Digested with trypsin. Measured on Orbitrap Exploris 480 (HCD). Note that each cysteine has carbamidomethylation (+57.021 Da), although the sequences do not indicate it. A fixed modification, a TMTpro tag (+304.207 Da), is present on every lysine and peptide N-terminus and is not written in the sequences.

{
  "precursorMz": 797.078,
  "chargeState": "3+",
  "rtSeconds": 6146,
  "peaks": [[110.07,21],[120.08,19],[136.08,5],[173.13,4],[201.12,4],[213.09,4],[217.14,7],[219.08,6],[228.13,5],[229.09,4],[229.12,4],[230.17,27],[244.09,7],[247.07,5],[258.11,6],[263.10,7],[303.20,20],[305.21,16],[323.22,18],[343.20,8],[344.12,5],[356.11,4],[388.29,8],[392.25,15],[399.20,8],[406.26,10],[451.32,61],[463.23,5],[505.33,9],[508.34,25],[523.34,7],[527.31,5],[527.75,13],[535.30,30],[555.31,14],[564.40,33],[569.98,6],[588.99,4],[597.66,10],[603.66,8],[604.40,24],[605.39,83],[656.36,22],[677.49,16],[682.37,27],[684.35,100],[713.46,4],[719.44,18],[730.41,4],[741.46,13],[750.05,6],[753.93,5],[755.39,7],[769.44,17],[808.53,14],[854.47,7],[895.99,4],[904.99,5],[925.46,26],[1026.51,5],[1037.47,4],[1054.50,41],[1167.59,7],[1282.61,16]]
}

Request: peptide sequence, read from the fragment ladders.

The precursor's neutral mass is 2388.212 Da, given m/z 797.078 and charge 3+.

y series, C-terminal residue first, counted from water plus a proton (19.018):
y1 451.32: +432.30 = K(+304.21)
y2 508.34: +57.02 = G
y3 605.39: +97.05 = P
y4 719.44: +114.05 = N
Mass difference, last y ion to MH+: 1669.78 = an unresolved gap

In the b series, reading runs from the N-terminus and begins at a proton (1.007):
b1 406.26: +405.25 = T with the terminal +304.21
b2 535.30: +129.04 = E
b3 682.37: +147.07 = F
b5 925.46: +243.09 = a gap that fits D + Q, or E + N, or G + W (order open)
b6 1054.50: +129.04 = E
b7 1167.59: +113.09 = L/I
b8 1282.61: +115.02 = D

Across the two ladders, b 1282.61 to the complement of y 719.44: 388.18 = an unresolved gap

From these steps alone: TEF<gap 243.09>ELD<gap 388.18>NPGK. L is written for L/I.

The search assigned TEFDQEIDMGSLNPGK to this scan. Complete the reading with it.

The gap of 243.09 is DQ, calculated 243.086.
The gap of 388.18 is MGSL, calculated 388.178.
The peptide's calculated mass is 2388.213 Da.

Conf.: 0.99
What each peak is: Imm-F (120.08) | internal-SL-CO (173.13) | internal-SL (201.12) | internal-DM-CO (219.08) | internal-LN (228.13) | internal-ID (229.12) | internal-DQ (244.09) | internal-DM (247.07) | internal-QE (258.11) | internal-FD (263.10) | y(3)(2+) (303.20) | whole tag (305.21) | b(1) (406.26) | y(1) (451.32) | y(2) (508.34) | b(2) (535.30) | y(3) (605.39) | b(3) (682.37) | y(4) (719.44) | b(5) (925.46) | a(6) (1026.51) | b(6)-NH3 (1037.47) | b(6) (1054.50) | b(7) (1167.59) | b(8) (1282.61)